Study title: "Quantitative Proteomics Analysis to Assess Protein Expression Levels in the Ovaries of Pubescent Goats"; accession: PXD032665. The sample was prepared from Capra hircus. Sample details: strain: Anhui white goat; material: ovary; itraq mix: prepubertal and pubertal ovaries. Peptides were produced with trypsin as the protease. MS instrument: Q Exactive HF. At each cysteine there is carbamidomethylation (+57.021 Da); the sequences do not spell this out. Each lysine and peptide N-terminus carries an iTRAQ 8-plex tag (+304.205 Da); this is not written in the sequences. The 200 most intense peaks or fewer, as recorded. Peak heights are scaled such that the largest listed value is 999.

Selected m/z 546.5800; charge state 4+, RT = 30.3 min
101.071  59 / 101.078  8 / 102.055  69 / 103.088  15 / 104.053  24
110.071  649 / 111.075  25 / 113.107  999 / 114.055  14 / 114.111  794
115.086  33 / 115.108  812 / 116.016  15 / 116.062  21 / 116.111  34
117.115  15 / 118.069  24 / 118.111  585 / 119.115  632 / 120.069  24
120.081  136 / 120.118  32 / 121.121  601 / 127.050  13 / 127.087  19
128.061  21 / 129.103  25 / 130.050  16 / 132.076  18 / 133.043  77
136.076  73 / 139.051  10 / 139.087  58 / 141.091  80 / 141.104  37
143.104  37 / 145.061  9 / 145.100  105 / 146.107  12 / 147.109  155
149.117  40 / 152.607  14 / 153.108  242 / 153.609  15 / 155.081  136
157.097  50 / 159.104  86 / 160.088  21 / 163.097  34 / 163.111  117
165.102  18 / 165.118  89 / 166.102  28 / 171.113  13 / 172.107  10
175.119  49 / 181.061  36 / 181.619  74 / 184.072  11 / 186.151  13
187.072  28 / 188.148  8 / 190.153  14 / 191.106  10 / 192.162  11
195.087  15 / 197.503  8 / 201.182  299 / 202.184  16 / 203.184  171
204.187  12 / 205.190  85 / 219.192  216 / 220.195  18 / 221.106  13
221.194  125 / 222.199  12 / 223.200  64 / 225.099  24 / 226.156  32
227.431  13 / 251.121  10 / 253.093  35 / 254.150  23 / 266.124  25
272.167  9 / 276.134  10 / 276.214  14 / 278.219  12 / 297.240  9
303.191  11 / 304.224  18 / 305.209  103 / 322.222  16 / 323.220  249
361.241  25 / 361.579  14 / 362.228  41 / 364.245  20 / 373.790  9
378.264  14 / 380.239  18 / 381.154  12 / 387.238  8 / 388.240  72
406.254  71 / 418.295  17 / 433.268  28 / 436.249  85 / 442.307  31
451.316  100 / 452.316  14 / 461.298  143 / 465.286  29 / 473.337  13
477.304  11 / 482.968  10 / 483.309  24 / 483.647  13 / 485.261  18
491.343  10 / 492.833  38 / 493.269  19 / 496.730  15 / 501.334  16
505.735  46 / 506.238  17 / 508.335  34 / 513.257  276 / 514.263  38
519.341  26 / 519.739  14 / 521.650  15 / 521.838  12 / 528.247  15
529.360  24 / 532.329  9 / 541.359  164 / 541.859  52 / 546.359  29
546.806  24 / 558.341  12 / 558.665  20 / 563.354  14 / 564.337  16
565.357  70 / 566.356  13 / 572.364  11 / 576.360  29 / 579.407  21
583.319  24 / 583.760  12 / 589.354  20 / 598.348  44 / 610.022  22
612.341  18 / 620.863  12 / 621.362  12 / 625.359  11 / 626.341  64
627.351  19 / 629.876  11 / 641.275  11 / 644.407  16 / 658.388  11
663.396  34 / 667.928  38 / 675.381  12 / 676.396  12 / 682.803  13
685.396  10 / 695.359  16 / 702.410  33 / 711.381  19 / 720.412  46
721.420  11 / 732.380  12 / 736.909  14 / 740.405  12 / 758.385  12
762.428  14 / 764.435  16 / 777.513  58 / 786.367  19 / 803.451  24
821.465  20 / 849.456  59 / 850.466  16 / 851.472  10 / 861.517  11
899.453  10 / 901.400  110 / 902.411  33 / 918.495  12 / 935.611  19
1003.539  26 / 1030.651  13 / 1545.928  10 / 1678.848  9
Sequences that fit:
- TIGSGEPGVPTKK (90%)
Formula: C76[13C]21H167N24[15N]3O28
Monoisotopic mass: 2182.3089 Da
Precursor mass error: -8.3 ppm
Explained intensity: 46%
Cleavages seen: 11 of 12
Order not fixed by the main ion series: P7-G8
Peak annotations:
m/z 451.316: y1+
m/z 442.307: y2++
m/z 492.833: y3++
m/z 541.359: y4++
m/z 361.241: y4+++
m/z 667.928: y7++
m/z 406.254: b1+
m/z 519.341: b2+
m/z 576.360: b3+
m/z 663.396: b4+
m/z 720.412: b5+
m/z 849.456: b6+
m/z 1003.539: b8+
m/z 501.334: b2-H2O+
m/z 702.410: b5-H2O+
m/z 378.264: a1+
m/z 491.343: a2+
m/z 821.465: a6+
m/z 102.055: E immonium
m/z 305.209: intact tag
m/z 113.107: tag reporter
m/z 114.111: tag reporter
m/z 115.108: tag reporter
m/z 116.111: tag reporter
m/z 117.115: tag reporter
m/z 118.111: tag reporter
m/z 119.115: tag reporter
m/z 120.118: tag reporter
m/z 121.121: tag reporter
m/z 361.579: y4+++ isotope
m/z 452.316: y1+ isotope
m/z 541.859: y4++ isotope
m/z 721.420: b5+ isotope
m/z 850.466: b6+ isotope
m/z 851.472: b6+ 2nd isotope